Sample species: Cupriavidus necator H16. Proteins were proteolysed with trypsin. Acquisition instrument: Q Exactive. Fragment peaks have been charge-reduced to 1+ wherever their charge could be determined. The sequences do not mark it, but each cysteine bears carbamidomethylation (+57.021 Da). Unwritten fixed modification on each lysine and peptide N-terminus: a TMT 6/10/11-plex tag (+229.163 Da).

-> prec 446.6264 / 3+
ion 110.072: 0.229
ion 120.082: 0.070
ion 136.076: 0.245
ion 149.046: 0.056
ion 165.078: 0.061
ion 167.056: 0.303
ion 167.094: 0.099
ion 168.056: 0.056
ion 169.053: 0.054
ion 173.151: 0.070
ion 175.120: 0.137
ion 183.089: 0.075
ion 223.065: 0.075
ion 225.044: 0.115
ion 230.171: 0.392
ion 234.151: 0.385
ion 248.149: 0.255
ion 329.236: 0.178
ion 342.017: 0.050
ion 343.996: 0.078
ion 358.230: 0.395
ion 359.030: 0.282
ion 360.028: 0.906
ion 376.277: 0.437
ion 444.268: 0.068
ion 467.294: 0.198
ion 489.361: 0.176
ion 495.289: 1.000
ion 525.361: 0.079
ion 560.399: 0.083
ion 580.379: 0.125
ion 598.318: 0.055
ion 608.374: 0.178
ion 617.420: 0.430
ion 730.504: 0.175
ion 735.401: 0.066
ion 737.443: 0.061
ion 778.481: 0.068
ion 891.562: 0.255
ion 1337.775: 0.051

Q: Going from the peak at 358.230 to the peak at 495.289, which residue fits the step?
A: The spacing comes out at 137.059. That corresponds to histidine (H), residue mass 137.059.

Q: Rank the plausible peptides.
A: QHILGAIK
Chance of being right: 99%

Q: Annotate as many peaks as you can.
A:
b2 495.289
y1 376.277
y4 617.420
b1 358.230
cleaved tag 230.171
b2++ 248.149
Imm-H 110.072
a2 467.294
b3 608.374
y2 489.361
y5 730.504
a3 580.379
y3 560.399
b5 778.481